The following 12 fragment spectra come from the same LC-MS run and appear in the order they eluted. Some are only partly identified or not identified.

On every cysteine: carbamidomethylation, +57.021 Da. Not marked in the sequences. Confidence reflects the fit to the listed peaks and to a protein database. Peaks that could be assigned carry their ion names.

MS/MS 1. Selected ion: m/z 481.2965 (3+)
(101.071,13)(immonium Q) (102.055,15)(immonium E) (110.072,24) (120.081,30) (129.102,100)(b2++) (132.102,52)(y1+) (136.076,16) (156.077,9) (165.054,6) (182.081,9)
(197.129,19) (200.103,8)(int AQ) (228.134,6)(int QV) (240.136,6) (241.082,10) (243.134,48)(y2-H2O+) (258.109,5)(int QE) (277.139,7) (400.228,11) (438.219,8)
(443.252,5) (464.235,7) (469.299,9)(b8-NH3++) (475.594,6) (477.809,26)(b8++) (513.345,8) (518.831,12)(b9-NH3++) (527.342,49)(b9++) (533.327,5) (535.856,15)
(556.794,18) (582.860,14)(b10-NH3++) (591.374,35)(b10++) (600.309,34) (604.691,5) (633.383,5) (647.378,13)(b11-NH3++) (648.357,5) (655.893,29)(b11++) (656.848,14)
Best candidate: KKKKLEAQVQEL
Certainty: 90%
Not ruled out: none
Matched intensity: 61%
Protein: Myosin-11 (MYH11, P35749)
Location: 1253-1264
Species: Homo sapiens
Order not shown by the fragments: K3-Q8

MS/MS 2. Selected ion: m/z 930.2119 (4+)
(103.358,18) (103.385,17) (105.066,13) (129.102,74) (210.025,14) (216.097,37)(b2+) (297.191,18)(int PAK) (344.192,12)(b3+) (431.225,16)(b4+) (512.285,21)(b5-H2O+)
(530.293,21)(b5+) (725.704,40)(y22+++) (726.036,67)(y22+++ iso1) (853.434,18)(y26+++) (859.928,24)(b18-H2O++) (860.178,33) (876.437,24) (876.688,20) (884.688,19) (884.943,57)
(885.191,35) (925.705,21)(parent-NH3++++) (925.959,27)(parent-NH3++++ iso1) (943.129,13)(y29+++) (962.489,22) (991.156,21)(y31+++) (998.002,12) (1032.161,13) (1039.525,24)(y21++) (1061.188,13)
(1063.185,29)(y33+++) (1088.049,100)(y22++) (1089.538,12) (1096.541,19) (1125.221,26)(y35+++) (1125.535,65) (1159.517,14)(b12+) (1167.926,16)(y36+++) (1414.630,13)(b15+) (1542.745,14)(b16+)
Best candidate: SQKSVSESGPGDSPAKPPEGSAGVARSQPPVAHAGQVY picked at isotope +1
Certainty: 90%
Not ruled out: none
Matched intensity: 55%
Protein: Caskin-1 (CASKIN1, Q8WXD9)
Location: 420-457
Species: Homo sapiens
Order not shown by the fragments: S1-Q2, S6-E7, S8-G9, P10-D12, S13-A15, P18-Y38

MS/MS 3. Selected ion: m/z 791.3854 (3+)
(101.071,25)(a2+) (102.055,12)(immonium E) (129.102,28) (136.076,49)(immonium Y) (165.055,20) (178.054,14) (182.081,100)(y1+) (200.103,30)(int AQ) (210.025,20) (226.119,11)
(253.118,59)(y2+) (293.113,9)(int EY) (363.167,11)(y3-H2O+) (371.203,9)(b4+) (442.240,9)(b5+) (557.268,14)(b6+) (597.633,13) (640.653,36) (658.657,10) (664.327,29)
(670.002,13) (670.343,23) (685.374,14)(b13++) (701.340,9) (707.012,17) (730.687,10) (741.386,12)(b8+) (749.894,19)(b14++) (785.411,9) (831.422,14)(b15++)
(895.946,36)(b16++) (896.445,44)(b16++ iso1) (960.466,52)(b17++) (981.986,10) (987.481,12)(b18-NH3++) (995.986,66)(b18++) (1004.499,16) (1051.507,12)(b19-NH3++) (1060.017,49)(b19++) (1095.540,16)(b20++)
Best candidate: AGNKADLANKRMVEYEEAQAY picked at isotope +1
Certainty: 99%
Not ruled out: none
Matched intensity: 70%
Protein: Ras-related protein Rab-5B (RAB5B, P61020)
Location: 131-151
Species: Homo sapiens
Order not shown by the fragments: A1-K4, L7-A8, N9-V13

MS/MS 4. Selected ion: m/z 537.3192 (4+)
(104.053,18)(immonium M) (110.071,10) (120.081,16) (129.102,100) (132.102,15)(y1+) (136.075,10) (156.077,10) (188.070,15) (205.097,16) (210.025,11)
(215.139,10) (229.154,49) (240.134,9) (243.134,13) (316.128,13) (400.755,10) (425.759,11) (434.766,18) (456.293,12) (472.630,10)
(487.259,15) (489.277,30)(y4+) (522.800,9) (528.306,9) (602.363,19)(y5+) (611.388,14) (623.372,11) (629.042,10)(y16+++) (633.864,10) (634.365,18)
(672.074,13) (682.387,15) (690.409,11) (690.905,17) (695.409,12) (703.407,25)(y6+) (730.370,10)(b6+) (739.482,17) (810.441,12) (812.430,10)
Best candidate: MKEILDKKVEKVTISNRL picked at isotope +2
Certainty: 90%
Not ruled out: none
Matched intensity: 19%
Order not shown by the fragments: M1-K2, E3-D6, K7-V12, S15-R17

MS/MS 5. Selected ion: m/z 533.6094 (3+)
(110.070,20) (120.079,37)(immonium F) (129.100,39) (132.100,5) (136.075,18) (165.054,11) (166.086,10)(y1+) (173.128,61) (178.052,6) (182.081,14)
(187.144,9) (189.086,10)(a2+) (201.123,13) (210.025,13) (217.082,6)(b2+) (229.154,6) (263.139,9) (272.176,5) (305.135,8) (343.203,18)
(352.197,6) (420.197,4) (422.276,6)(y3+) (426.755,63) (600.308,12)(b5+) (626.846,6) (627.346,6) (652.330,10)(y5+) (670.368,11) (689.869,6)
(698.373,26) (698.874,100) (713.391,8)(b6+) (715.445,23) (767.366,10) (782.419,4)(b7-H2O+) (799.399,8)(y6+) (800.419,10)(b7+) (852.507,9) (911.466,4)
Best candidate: SEIRNISFN[+0.9840]DKKF
Certainty: 95%
Not ruled out: none
Matched intensity: 19%
Order not shown by the fragments: S1-E2, I3-N5, N9-D10

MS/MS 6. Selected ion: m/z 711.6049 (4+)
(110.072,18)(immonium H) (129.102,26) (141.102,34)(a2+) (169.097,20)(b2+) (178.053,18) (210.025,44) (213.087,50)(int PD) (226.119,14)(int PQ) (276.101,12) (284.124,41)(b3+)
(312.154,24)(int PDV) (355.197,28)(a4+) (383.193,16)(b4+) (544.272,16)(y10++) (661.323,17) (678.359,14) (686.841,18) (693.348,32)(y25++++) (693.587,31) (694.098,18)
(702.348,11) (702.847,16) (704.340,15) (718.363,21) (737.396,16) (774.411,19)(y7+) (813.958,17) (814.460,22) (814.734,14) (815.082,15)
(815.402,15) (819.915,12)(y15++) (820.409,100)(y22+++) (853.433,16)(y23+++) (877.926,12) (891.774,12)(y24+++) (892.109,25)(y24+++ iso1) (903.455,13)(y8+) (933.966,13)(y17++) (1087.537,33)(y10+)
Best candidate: APDVPQMHVIDHTKGQPSEGESRNVL picked at isotope +2
Certainty: 90%
Not ruled out: none
Matched intensity: 59%
Protein: Glutamine amidotransferase-like class 1 domain-containing protein 3, mitochondrial (GATD3, P0DPI2)
Location: 81-106
Species: Homo sapiens
Order not shown by the fragments: P5-V9, I10-D11, H12-Q16, P17-S18, G20-L26

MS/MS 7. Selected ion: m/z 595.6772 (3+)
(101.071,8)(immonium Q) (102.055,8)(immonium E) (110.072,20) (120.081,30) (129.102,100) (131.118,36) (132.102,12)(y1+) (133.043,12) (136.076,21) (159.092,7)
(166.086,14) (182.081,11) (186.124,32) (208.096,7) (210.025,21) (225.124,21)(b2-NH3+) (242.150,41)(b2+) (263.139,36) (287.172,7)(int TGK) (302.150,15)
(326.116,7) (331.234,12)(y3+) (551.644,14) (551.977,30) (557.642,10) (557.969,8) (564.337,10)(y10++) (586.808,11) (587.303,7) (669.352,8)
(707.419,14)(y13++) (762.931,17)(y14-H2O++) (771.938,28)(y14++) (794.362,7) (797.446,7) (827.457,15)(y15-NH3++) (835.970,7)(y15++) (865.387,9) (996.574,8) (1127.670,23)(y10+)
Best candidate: LQETGKPLDETLKKAL picked at isotope +1
Certainty: 90%
Not ruled out: none
Matched intensity: 31%
Protein: Annexin A1 (ANXA1, P04083)
Location: 85-100
Species: Homo sapiens
Order not shown by the fragments: T4-K6, P7-K13, K14-A15

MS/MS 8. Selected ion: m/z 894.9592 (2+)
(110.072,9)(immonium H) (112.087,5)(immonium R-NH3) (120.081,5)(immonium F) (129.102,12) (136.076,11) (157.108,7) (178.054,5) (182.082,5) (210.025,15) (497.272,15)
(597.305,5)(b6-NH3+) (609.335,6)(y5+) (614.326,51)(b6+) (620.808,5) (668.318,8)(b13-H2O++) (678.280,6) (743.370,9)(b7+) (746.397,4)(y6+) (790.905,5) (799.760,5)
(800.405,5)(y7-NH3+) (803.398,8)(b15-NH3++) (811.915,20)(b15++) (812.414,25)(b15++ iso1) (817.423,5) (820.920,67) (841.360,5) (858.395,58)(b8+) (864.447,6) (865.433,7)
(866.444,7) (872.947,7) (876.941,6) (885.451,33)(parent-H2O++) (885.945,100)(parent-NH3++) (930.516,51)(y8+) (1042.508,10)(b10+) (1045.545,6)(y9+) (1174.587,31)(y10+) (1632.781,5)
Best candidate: RAIGTDEDLAHSSIRF picked at isotope +1
Certainty: 90%
Not ruled out: none
Matched intensity: 68%
Protein: Cysteine desulfurase (NFS1, Q9Y697)
Location: 393-408
Species: Homo sapiens
Order not shown by the fragments: R1-D6, L9-A10, S12-R15

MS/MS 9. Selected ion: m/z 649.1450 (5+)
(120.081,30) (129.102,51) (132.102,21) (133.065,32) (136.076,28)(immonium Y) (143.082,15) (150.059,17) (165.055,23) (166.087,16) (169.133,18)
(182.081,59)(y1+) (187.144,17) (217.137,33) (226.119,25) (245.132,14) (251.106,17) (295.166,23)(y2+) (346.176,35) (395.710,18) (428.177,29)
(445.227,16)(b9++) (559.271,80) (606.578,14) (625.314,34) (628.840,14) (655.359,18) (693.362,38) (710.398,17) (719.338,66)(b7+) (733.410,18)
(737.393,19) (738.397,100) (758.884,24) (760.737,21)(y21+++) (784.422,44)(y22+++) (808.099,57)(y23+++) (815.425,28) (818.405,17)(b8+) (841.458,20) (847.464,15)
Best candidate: SM[+15.9949]AKEGVVAAAEKTKQGVTEAAEKTKEGVLY picked at isotope +2
Certainty: 60%
Not ruled out: none

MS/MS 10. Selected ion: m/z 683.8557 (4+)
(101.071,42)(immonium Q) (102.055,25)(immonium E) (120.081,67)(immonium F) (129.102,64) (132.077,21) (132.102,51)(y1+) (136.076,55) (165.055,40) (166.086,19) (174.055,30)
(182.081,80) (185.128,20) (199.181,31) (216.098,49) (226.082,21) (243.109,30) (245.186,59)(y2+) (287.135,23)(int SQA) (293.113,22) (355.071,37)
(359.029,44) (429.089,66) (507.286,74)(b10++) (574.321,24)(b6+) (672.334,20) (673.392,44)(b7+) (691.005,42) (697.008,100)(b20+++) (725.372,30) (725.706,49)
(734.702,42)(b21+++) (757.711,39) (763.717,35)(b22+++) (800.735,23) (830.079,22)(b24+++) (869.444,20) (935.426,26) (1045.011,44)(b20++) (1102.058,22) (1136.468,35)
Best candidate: SSSAKIVKPN[+0.9840]GEKPDEFESGISQALL
Certainty: 85%
Not ruled out: none
Matched intensity: 41%
Protein: Small ribosomal subunit protein eS7 (RPS7, P62081)
Location: 3-28
Species: Homo sapiens
Order not shown by the fragments: S1-I6, K8-N10, G11-G20, Q23-A24

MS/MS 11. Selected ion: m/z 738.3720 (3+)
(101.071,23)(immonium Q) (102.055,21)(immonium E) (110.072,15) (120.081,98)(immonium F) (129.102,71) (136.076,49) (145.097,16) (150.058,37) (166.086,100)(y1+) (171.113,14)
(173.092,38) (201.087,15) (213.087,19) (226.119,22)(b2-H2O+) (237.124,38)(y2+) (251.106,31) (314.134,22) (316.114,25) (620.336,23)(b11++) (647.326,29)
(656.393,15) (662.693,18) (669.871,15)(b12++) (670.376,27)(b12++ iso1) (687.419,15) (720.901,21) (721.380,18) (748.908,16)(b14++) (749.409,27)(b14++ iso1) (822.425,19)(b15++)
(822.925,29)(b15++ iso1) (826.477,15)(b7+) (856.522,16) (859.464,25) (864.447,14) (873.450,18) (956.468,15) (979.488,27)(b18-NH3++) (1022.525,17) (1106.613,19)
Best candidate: KDVDRIVGLDQVTGM[+15.9949]TETAF picked at isotope +2
Certainty: 90%
Not ruled out: none
Matched intensity: 46%
Protein: Myosin-10 (MYH10, P35580)
Location: 620-639
Species: Homo sapiens
Order not shown by the fragments: K1-V7, G8-Q11, T13-G14, T16-T18

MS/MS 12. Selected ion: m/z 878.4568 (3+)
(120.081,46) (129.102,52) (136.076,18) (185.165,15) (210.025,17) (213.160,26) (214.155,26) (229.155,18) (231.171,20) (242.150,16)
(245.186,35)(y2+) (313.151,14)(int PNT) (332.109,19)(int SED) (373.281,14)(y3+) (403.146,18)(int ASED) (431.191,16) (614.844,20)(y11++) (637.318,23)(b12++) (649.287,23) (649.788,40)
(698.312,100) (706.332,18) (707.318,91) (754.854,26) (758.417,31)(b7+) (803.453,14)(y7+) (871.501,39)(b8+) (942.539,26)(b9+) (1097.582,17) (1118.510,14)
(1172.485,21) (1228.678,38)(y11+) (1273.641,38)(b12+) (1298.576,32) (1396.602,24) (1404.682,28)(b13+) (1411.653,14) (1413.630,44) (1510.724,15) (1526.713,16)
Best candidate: LSRTQTAIASEDMPNTLTEAEKLL picked at isotope +1
Certainty: 90%
Not ruled out: none
Matched intensity: 32%
Protein: Spectrin beta chain, non-erythrocytic 1 (SPTBN1, Q01082)
Location: 1078-1101
Species: Homo sapiens
Order not shown by the fragments: L1-A7, S10-D12, P14-L17, T18-E21

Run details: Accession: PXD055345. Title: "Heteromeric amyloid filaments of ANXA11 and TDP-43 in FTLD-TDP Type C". The biological material was derived from Homo sapiens. The sample: material: prefrontal cortex, sarkosyl-insoluble filament extract; clinical group: FTLD-TDP type C; extract: sarkosyl-insoluble, chymotrypsin digest; fraction: 3. The sample was digested using chymotrypsin. Spectra were recorded on Q Exactive Plus using HCD fragmentation.